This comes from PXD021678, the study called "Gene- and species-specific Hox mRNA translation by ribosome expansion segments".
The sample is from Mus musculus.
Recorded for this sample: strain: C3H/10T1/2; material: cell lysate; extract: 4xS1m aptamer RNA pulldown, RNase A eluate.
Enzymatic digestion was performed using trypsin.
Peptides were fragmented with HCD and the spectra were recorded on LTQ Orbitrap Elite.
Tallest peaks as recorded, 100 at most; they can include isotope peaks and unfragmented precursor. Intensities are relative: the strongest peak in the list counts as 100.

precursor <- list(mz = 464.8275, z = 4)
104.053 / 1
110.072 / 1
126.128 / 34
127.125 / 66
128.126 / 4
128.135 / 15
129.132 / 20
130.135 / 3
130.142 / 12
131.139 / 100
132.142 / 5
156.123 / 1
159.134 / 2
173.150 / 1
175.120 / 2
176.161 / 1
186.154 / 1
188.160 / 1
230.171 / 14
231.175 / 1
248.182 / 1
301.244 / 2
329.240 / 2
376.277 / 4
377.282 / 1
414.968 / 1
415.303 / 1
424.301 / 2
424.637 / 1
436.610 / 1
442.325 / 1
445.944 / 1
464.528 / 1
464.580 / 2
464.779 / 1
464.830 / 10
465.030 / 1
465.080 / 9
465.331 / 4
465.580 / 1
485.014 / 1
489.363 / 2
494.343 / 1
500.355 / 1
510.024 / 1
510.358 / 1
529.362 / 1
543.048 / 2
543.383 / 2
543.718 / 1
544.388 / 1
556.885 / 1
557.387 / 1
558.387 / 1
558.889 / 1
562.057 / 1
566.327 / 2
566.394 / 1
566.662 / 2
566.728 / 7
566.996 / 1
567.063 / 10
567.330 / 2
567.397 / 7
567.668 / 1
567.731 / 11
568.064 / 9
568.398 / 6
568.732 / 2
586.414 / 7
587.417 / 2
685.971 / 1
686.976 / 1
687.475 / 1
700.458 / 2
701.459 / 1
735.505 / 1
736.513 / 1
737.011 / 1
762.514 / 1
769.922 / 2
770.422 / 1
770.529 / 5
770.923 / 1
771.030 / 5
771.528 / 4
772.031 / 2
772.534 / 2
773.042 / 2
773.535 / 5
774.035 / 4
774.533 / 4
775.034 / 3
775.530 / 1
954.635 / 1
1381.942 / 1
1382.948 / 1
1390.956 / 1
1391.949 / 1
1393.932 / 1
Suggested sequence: (tmt)-VLK(tmt)K(tmt)NPLK(tmt)
P(correct): 99%
Also possible: n/a
Molecular formula: C76[13C]16H162N16[15N]4O18
Mass error: +0.8 ppm
Matched intensity: 69%
Cleavages seen: 7 of 7
Protein: Large ribosomal subunit protein uL4 (Rpl4, Q9D8E6)
Position in protein: 313-320
Protein's organism: Mus musculus
Stretches of unproven order: none
Ions assigned:
y(1)	376.277
y(2)	489.363
y(3)	586.414
y(4)	700.458
y(5) 2+	529.362
y(7) 3+	510.024
b(1)	329.240
b(2)	442.325
b(5) 3+	424.301
b(7) 3+	494.343
a(1)	301.244
precursor 4+	464.830
whole tag	230.171
reporter ion	126.128
reporter ion	127.125
reporter ion	128.126
reporter ion	128.135
reporter ion	129.132
reporter ion	130.135
reporter ion	130.142
reporter ion	131.139
reporter ion isotope	132.142
whole tag isotope	231.175
y(1) isotope	377.282
b(5) 3+ isotope	424.637
precursor 4+ isotope	465.080
precursor 4+ 2nd isotope	465.331
precursor 4+ 3rd isotope	465.580
y(7) 3+ isotope	510.358
y(3) isotope	587.417
y(4) isotope	701.459